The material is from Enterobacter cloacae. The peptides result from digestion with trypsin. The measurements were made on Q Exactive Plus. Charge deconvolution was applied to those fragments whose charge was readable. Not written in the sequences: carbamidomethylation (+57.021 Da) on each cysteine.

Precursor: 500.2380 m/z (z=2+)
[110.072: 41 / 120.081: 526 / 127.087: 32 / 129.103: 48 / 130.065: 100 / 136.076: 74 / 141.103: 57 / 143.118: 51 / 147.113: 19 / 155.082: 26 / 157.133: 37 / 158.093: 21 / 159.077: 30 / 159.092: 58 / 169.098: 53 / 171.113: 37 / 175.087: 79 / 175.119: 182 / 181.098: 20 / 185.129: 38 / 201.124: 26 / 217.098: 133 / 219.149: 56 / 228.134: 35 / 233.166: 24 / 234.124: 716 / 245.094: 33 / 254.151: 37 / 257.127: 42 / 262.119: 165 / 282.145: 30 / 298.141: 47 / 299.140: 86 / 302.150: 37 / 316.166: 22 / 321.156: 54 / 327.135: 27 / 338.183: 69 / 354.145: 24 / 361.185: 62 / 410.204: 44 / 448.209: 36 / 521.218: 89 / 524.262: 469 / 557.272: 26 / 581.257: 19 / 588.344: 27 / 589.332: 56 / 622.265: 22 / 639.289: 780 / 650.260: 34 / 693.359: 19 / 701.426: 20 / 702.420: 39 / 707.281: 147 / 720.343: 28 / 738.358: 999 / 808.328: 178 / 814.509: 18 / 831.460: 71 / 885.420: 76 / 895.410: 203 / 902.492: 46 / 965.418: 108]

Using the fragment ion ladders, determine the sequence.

With a charge of 2+, the precursor at m/z 500.2380 amounts to 998.461 Da as a neutral molecule.

Stepping through the y ions from the C-terminus, beginning from water plus a proton (19.018):
y1 175.119: +156.101 = R
y2 338.183: +163.064 = Y
y3 524.262: +186.079 = W
y4 639.289: +115.027 = D
y5 738.358: +99.069 = V
y6 885.420: +147.062 = F
Last y -> MH+ (whole peptide): 114.05 = N

b series | from N-terminus | start H+ (1.007):
b2 262.119: +261.112 = tentatively F + N, order unknown
b3 361.185: +99.066 = V

Result: NFVDWYR, 998.461 Da (calculated).

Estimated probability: 99%
Marked peaks:
120.081,immonium F
136.076,immonium Y
158.093,y_1-NH3
159.092,immonium W
175.119,y_1
234.124,a_2
245.094,b_2-NH3
262.119,b_2
321.156,y_2-NH3
338.183,y_2
361.185,b_3
524.262,y_3
622.265,y_4-NH3
639.289,y_4
720.343,y_5-H2O
738.358,y_5
808.328,b_6-NH3
885.420,y_6